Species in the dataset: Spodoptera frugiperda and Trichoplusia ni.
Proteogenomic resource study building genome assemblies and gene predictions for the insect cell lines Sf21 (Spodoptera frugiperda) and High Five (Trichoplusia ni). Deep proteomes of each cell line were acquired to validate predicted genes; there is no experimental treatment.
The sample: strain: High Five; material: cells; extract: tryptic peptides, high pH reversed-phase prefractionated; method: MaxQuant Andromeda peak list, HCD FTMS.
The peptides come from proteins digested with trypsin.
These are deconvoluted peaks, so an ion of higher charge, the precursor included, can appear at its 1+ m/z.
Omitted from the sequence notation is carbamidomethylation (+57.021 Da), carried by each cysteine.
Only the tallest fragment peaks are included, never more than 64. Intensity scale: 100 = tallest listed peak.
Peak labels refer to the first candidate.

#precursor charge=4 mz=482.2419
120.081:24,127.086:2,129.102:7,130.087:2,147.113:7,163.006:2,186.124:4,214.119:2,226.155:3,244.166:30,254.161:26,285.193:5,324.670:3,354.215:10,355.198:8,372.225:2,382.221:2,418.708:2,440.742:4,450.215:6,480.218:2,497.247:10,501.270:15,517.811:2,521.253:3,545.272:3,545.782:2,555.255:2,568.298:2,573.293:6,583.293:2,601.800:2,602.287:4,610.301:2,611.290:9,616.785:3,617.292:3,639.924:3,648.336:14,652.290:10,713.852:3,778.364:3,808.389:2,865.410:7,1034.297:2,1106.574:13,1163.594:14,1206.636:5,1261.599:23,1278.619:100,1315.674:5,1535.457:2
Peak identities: imm(F) at 120.08; y1-18 at 129.10; y1-17 at 130.09; y1 at 147.11; y2-18 at 226.16; y2 at 244.17; b2 at 254.16; y5^2+ at 324.67; y3-18 at 354.22; y3-17 at 355.20; y3 at 372.23; b3 at 382.22; b7^2+ at 440.74; b4-17 at 480.22; b4 at 497.25; y4 at 501.27; b9-17^2+ at 545.27; b10-18^2+ at 573.29; a5 at 583.29; y10^2+ at 601.80; b5 at 611.29; y5 at 648.34; b9 at 1106.57; b10 at 1163.59; b11-17 at 1261.60; b11 at 1278.62; y11 at 1315.67
Candidate: RPQDNLRPEGDFEQPK
Estimated confidence: firm, 99%
Modifications: none
Theoretical neutral mass: 1924.9391 Da
Intensity explained: 81%
Cleavages seen: 13 of 15
Taxon: Trichoplusia ni
Observed mass: 1924.938 Da
Stretches of unproven order: R1-P2, P8-E9